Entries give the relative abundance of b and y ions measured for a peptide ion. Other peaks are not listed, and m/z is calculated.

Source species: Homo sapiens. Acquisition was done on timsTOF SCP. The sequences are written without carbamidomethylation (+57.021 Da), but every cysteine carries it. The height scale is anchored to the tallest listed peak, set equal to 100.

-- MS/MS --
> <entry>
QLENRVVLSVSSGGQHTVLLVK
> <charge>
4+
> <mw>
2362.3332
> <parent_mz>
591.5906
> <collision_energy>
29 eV
| MZ | INTENSITY | assignment |
| :--- | :--- | :--- |
| 613.349 | 100 | y12^2 |
| 370.706 | 97 | b6^2 |
| 740.405 | 96 | b6 |
| 706.399 | 85 | y14^2 |
| 569.833 | 81 | y11^2 |
| 839.473 | 78 | b7 |
| 809.524 | 76 | y7 |
| 526.317 | 75 | y10^2 |
| 359.265 | 74 | y3 |
| 762.941 | 74 | y15^2 |
| 662.883 | 69 | y13^2 |
| 242.150 | 67 | b2 |
| 946.503 | 58 | b18^2 |
| 672.465 | 57 | y6 |
| 472.349 | 46 | y4 |
| 937.583 | 42 | y8 |
| 641.337 | 40 | b5 |
| 1003.045 | 38 | b19^2 |
| 497.806 | 8 | y9^2 |
| 571.418 | 7 | y5 |
| 862.009 | 7 | y17^2 |

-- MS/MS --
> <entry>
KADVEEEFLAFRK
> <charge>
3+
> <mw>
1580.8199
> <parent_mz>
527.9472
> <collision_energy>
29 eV
| MZ | INTENSITY | assignment |
| :--- | :--- | :--- |
| 521.319 | 100 | y4 |
| 781.472 | 40 | y6 |
| 948.431 | 39 | b8 |
| 520.282 | 36 | y8^2 |
| 727.370 | 35 | y12^2 |
| 634.404 | 35 | y5 |
| 801.362 | 33 | b7 |
| 450.282 | 33 | y3 |
| 391.240 | 32 | y6^2 |
| 315.166 | 29 | b3 |
| 401.185 | 29 | b7^2 |
| 317.705 | 29 | y5^2 |
| 474.719 | 26 | b8^2 |
| 634.338 | 24 | y10^2 |
| 303.214 | 24 | y2 |
| 414.235 | 18 | b4 |
| 691.851 | 18 | y11^2 |
| 543.277 | 17 | b5 |
| 672.320 | 17 | b6 |
| 1039.557 | 12 | y8 |
| 910.515 | 2 | y7 |

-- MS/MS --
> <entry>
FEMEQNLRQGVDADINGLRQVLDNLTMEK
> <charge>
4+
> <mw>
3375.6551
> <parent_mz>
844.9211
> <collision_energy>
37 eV
| MZ | INTENSITY | assignment |
| :--- | :--- | :--- |
| 1072.554 | 100 | y19^2 |
| 872.475 | 96 | y15^2 |
| 815.933 | 77 | y14^2 |
| 965.507 | 77 | y17^2 |
| 617.288 | 69 | b10^2 |
| 724.335 | 69 | b12^2 |
| 524.748 | 67 | b8^2 |
| 277.118 | 64 | b2 |
| 1023.020 | 51 | y18^2 |
| 407.196 | 49 | y3 |
| 735.371 | 42 | y6 |
| 1233.568 | 42 | b10 |
| 537.201 | 38 | b4 |

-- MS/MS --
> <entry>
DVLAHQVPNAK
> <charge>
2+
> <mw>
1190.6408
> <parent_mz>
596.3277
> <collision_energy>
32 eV
| MZ | INTENSITY | assignment |
| :--- | :--- | :--- |
| 328.187 | 100 | b3 |
| 763.410 | 75 | b7 |
| 977.553 | 64 | y9 |
| 974.505 | 63 | b9 |
| 656.373 | 61 | y6 |
| 429.246 | 60 | y4 |
| 536.283 | 59 | b5 |
| 793.432 | 56 | y7 |
| 664.341 | 48 | b6 |
| 864.469 | 36 | y8 |

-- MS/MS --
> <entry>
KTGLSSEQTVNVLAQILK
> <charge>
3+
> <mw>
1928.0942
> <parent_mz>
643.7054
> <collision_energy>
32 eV
| MZ | INTENSITY | assignment |
| :--- | :--- | :--- |
| 466.738 | 100 | b9^2 |
| 898.572 | 73 | y8 |
| 572.377 | 68 | y5 |
| 685.461 | 68 | y6 |
| 343.234 | 67 | y6^2 |
| 574.320 | 58 | b6 |
| 679.370 | 55 | b13^2 |
| 549.848 | 52 | y10^2 |
| 703.362 | 52 | b7 |
| 400.255 | 51 | b4 |
| 573.293 | 46 | b11^2 |
| 516.272 | 39 | b10^2 |
| 260.197 | 38 | y2 |
| 622.828 | 38 | b12^2 |
| 1031.537 | 35 | b10 |
| 501.340 | 32 | y4 |
| 932.468 | 32 | b9 |
| 1145.580 | 28 | b11 |
| 831.421 | 25 | b8 |
| 287.171 | 23 | b3 |
| 373.281 | 22 | y3 |
| 1098.688 | 22 | y10 |
| 487.287 | 21 | b5 |
| 784.529 | 17 | y7 |
| 997.640 | 16 | y9 |